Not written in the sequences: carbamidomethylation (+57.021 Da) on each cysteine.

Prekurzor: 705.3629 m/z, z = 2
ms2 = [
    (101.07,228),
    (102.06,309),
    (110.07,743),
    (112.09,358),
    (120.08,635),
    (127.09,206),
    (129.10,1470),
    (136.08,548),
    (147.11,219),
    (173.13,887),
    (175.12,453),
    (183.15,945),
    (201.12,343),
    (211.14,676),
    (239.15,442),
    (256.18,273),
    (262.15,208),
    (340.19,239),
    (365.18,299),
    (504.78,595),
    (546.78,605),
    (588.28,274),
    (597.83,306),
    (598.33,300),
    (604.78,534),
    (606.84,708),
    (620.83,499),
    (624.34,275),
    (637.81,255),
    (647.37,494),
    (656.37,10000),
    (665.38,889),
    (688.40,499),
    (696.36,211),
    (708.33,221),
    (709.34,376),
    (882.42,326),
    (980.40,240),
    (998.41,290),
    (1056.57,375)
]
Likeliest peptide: none found
Precursor neutral mass: 1408.711 Da

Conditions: The biological material was derived from Homo sapiens. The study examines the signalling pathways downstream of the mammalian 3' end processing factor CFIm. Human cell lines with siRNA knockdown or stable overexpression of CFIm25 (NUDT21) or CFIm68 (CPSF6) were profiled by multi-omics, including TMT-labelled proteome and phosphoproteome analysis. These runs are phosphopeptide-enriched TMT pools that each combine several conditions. Sample details: material: cultured cells (cell line). Source instrument: Q Exactive HF.